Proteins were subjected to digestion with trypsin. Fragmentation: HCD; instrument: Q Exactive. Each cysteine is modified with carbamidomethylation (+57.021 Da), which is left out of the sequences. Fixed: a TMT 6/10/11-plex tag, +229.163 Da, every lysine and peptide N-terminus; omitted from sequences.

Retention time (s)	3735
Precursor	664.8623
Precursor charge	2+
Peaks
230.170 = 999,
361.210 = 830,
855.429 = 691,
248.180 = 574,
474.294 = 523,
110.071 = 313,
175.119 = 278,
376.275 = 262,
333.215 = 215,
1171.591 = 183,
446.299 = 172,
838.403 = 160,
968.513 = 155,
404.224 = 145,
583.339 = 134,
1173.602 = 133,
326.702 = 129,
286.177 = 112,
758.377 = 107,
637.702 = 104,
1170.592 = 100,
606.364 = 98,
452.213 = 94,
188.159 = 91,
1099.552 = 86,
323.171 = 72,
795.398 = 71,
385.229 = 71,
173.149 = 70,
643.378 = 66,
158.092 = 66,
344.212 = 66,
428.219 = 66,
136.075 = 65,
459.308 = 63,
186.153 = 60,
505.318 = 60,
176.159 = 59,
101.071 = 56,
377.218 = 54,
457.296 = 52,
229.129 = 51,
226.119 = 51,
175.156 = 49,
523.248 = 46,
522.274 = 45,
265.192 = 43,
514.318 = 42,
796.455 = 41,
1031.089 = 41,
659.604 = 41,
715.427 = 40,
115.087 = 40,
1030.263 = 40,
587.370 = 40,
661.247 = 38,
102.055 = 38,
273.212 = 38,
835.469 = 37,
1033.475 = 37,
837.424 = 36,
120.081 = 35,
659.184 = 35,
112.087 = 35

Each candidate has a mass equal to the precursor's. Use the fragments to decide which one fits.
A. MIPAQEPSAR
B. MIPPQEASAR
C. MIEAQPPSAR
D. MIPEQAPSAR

Option: B; peptide: MIPPQEASAR. Matched ions (b and y): 7 for A, 9 for B, 6 for C and 7 for D.

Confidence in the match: confident, 99%
Assigned peaks:
- y1, 175.119
- y4, 404.224
- y7, 758.377
- y8, 855.429
- y8^2, 428.219
- y9, 968.513
- b1, 361.210
- b2, 474.294
- b5, 796.455
- y1-NH3, 158.092
- y2-NH3, 229.129
- y8-H2O, 837.424
- y8-NH3, 838.403
- a1, 333.215
- a2, 446.299
- int. PQ, 226.119
- int. PPQ, 323.171
- int. PPQE, 452.213
- int. PPQEA, 523.248
- imm Q, 101.071
- imm E, 102.055
- imm R-NH3, 112.087
- cleaved tag, 230.170